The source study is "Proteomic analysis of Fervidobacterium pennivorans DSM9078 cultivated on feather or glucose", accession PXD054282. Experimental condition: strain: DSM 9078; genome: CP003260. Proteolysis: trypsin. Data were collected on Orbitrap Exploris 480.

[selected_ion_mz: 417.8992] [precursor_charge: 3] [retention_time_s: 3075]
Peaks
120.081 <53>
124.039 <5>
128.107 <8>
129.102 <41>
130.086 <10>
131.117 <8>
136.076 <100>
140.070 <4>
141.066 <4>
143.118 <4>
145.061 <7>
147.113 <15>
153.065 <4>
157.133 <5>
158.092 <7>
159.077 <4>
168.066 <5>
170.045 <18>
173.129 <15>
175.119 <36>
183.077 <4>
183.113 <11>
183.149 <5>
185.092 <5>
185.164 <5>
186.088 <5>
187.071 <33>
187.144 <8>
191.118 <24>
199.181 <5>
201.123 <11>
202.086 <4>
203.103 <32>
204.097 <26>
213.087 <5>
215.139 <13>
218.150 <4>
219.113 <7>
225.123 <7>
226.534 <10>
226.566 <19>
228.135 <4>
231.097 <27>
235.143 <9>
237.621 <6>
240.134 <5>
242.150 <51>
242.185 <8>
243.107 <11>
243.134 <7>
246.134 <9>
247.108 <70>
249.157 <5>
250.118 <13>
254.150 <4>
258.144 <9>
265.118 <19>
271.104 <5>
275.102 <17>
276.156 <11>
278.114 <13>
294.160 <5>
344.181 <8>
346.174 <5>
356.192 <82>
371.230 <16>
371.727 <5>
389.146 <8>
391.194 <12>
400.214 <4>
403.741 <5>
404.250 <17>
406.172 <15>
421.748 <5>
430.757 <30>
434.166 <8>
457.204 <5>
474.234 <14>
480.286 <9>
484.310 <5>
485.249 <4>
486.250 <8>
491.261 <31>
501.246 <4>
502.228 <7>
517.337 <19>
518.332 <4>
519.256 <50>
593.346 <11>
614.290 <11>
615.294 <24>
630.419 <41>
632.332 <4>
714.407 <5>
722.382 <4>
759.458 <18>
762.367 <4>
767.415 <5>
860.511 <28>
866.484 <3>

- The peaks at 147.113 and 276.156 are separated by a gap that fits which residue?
  The distance between the peaks is 129.043, which fits the residue mass of glutamate (E), 129.043.

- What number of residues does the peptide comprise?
  Residues: 10.

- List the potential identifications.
  EYVTELLKEK, probability 99%

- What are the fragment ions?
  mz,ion
129.10,y1-H2O
130.09,y1-NH3
136.08,immonium Y
147.11,y1
258.14,y2-H2O
265.12,a2
275.10,b2-H2O
276.16,y2
344.18,int. TEL
371.23,y6-H2O++
404.25,y3
421.75,y7-H2O++
430.76,y7++
484.31,int. ELLK
517.34,y4
630.42,y5
759.46,y6
860.51,y7

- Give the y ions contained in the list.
  y1, y2, y3, y4, y5, y6 and y7.

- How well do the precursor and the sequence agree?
  Theory gives m/z 417.8992; the error is then 0.0 ppm.

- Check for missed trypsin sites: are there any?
  The missed-cleavage count is 1, with no cut after K8.

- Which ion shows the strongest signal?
  Assignment for m/z 136.076: immonium Y, i.e. the immonium ion of tyrosine.